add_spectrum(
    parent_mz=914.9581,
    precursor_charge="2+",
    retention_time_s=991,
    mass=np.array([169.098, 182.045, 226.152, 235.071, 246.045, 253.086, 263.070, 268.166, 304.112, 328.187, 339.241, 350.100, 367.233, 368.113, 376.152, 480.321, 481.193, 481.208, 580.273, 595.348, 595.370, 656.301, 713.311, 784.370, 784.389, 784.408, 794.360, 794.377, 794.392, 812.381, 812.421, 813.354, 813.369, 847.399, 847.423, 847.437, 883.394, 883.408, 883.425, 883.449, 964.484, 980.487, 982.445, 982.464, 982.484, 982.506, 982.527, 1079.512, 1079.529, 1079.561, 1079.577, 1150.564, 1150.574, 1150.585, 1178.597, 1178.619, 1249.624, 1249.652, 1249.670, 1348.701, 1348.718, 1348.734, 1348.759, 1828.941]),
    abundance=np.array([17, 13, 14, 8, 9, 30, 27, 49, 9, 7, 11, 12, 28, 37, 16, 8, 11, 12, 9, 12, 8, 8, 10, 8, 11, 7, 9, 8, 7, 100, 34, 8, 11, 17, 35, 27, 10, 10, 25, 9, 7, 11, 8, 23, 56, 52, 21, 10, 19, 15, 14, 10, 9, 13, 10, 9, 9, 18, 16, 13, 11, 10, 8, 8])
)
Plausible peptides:
1) VAPKGDEEGVPAVVIDM[Oxidation]S [firm, 99%]
Modifications: oxidation on M17 | Molecular formula: C78H129N19O29S | Theoretical neutral mass: 1827.8924 Da | Error: +5.0 ppm | Backbone bonds with an ion: 9 of 17 | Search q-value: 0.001 | Protein: Plastin-2 (LCP1, P13796) | Observed mass: 1827.902 Da
Annotation: 235.071 [y2-H2O], 253.086 [y2], 268.166 [b3], 304.112 [y3-CH4SO], 328.187 [internal VID], 350.100 [y3-H2O], 367.233 [internal VPAV], 368.113 [y3], 376.152 [internal IDM[Oxidation]], 480.321 [internal PAVVI], 481.193 [y4], 580.273 [y5], 595.348 [internal PAVVID], 847.423 [y8], 883.408 [b9], 964.484 [b10-H2O], 982.484 [b10], 1079.529 [b11], 1150.574 [b12], 1249.652 [b13], 1348.718 [b14]

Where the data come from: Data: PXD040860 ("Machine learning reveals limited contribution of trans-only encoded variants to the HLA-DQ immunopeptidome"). The sample comes from Homo sapiens. Conditions of this sample: run type: fraction series; strain: IHW09090; material: HLA-homozygous B lymphoblastoid cells; medium: RPMI with 15% fetal bovine serum and sodium pyruvate; extract: HLA-DQ-bound peptides (SPVL3 antibody affinity eluate); fraction: RP-HPLC fraction 22. Protease digestion: not performed. The instrument in this experiment was TripleTOF 5600.